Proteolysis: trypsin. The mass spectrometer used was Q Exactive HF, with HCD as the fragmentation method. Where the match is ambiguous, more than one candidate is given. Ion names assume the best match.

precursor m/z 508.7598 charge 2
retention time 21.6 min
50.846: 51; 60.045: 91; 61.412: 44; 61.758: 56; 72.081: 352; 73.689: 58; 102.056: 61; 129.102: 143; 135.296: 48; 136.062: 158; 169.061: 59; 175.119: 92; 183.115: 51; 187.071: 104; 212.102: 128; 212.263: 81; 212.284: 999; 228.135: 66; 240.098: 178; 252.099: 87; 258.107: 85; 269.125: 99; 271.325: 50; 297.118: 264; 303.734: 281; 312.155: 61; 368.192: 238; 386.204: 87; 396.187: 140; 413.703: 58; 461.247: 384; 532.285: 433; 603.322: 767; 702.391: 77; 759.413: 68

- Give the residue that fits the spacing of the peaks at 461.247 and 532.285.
  The spacing of 71.038 matches alanine (A), whose residue mass is 71.037.

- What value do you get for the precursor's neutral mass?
  By the relation M = (m/z − 1.00728) × 2, M is 1015.505 Da.

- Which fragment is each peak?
  175.119 y1 +R, 461.247 y5, 532.285 y6 +A, 603.322 y7 +A, 702.391 y8 +V, 759.413 y9 +G, 187.071 b2 +EG, 258.107 b3 +A, 169.061 b2-H2O, 240.098 b3-H2O, 297.118 b4-H2O, 396.187 b5-H2O, 102.056 a1, 228.135 int. AGV, 72.081 imm V

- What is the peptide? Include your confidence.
  #1 EGAGVAAGGATR - confident

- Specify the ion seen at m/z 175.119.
  Ion: y1. m/z: 175.119. Corresponds to the last residue (R), charge 1+.

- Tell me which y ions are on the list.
  y1, y5, y6, y7, y8 and y9.

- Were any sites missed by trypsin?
  It has none.